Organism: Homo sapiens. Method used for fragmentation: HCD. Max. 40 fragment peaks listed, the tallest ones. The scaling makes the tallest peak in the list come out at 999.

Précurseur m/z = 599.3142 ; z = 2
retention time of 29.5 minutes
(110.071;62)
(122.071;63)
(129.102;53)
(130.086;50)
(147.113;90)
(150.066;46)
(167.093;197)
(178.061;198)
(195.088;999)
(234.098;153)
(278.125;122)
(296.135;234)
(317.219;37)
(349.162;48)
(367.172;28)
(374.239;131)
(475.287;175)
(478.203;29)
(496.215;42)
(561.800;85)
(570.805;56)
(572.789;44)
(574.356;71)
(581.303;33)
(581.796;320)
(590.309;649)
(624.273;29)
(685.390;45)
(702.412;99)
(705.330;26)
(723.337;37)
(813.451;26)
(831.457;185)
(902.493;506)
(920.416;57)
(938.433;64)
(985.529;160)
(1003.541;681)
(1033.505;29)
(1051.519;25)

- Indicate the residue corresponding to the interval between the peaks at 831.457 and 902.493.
  Between the peaks lies a gap of 71.036, matching alanine (A), for which the residue mass is 71.037.

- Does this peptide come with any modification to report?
  No, none to report.

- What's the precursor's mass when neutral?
  A neutral mass of 1196.614 Da follows from (m/z − 1.00728) × 2.

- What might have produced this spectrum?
  GHTAEQVTGGIK (0.99)

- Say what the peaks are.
  195.088 b2+, 1003.541 y10+, 590.309 prec-H2O++, 902.493 y9+, 296.135 b3+, 167.093 a2+, 831.457 y8+, 475.287 y5+, 985.529 y10-H2O+, 374.239 y4+, 278.125 b3-H2O+, 702.412 y7+, 147.113 y1+, 561.800 y11-H2O++, 574.356 y6+, 938.433 b10+, 110.071 imm(H), 920.416 b10-H2O+, 570.805 y11++, 129.102 y1-H2O+, 130.086 y1-NH3+, 349.162 b4-H2O+, 685.390 y7-NH3+, 496.215 b5+, 317.219 y3+, 723.337 b7+, 478.203 b5-H2O+, 1033.505 b11-H2O+, 624.273 b6+, 367.172 b4+, 705.330 b7-H2O+, 813.451 y8-H2O+, 1051.519 b11+

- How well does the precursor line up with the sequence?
  Calculated m/z 599.3148 implies an error of -0.9 ppm.

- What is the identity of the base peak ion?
  That's b2+ at m/z 195.088, in other words the first 2 residues (GH), charge 1+.

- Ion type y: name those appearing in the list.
  y1, y3, y4, y5, y6, y7, y8, y9, y10 and y11.

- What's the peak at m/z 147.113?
  The ion at m/z 147.113 is y1+, corresponding to the last residue (K), charge 1+.